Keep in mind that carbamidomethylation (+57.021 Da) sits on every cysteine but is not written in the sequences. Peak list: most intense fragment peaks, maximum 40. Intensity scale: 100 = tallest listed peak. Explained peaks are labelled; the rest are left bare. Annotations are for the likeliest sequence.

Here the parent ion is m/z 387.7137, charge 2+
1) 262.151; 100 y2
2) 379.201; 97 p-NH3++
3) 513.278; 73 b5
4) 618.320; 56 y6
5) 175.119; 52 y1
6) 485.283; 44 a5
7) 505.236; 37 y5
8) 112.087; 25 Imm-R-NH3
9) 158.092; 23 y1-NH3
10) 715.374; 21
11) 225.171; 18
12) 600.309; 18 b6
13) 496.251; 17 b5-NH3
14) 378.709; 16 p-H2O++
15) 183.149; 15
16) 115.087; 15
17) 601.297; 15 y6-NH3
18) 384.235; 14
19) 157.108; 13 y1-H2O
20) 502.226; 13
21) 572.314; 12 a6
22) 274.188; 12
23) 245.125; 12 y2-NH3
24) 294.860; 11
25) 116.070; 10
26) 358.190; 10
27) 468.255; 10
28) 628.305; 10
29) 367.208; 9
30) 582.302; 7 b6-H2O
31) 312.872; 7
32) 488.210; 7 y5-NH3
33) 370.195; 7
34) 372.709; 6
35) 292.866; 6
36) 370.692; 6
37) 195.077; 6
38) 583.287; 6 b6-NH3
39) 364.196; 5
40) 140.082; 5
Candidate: RLAGDSR (strong, 95%)
Modified residues: none | Formula: C30H55N13O11 | Precursor mass error: -2.0 ppm | Explained intensity: 75% | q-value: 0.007 | Species: Dehalobacter restrictus | Neutral mass: 773.413 Da | Order not shown by the fragments: A3-D5

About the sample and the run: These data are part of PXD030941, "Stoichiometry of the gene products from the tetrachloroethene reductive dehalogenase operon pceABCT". The analysed material came from Dehalobacter restrictus. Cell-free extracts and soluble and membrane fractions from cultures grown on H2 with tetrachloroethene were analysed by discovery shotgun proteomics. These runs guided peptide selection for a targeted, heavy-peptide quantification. Protease used: trypsin. Instrument: Orbitrap Exploris 480, HCD.